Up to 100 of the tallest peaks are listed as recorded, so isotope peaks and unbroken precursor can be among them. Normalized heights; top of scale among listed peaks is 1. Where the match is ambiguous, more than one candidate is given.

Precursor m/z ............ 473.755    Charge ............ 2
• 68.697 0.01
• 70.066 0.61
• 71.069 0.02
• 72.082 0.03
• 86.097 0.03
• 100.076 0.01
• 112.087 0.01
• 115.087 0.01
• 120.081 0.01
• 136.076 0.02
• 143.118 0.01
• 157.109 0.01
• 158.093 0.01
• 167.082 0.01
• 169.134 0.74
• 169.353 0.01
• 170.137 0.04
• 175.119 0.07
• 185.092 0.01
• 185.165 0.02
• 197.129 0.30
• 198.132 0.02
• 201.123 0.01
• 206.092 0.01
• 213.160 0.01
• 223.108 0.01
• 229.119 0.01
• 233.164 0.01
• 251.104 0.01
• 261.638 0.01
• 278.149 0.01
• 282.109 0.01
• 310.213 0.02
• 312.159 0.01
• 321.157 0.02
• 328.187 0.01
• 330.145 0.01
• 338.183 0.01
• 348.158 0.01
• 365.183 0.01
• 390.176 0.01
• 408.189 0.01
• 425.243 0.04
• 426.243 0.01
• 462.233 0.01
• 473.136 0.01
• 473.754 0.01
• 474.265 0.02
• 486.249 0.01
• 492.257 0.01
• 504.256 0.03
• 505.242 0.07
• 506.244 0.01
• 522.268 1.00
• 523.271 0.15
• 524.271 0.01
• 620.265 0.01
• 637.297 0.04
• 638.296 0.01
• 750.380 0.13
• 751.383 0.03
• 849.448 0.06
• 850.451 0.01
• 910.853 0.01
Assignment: PVLDPSYR
Confidence in the match: almost certain, 99%
Other candidates: none
Theoretical neutral mass: 945.4920 Da; Matched intensity: 98%; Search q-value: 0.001; Protein: Cyclic di-AMP receptor B (darB, O31698); Residues: 49-56; Order not shown by the fragments: P5-S6
Peak annotations: 70.07 is imm P, 71.07 is imm P iso1, 72.08 is imm V, 86.10 is imm L/I, 112.09 is imm R-NH3, 136.08 is imm Y, 157.11 is y1-H2O+, 158.09 is y1-NH3+, 167.08 is int. PS-H2O, 169.13 is a2+, 170.14 is a2+ iso1, 175.12 is y1+, 185.09 is int. PS, 185.17 is int. VL-CO, 197.13 is b2+, 198.13 is b2+ iso1, 201.12 is int. LD-CO, 213.16 is int. VL, 223.11 is int. SY-CO, 229.12 is int. LD, 251.10 is int. SY, 261.64 is y4++, 310.21 is b3+, 321.16 is y2-NH3+, 328.19 is int. VLD, 330.15 is int. PSY-H2O, 338.18 is y2+, 348.16 is int. PSY, 408.19 is y3-NH3+, 425.24 is b4+, 426.24 is b4+ iso1, 473.75 is precursor++, 504.26 is y4-H2O+, 505.24 is y4-NH3+, 506.24 is y4-NH3+ iso1, 522.27 is y4+, 523.27 is y4+ iso1, 524.27 is y4+ iso2, 620.27 is y5-NH3+, 637.30 is y5+, 638.30 is y5+ iso1, 750.38 is y6+, 751.38 is y6+ iso1, 849.45 is y7+, 850.45 is y7+ iso1

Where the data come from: The biological material was derived from Bacillus subtilis subsp. subtilis str. 168. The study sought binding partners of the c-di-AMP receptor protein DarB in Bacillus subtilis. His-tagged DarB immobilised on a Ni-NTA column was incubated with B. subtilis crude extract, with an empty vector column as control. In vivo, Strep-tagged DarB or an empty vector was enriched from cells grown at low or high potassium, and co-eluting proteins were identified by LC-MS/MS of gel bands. Conditions of this sample: strain: 168; material: affinity pull-down eluate; extract: SDS-PAGE gel band, in-gel trypsin digest. Proteins were cut into peptides with trypsin. Fragmentation = HCD.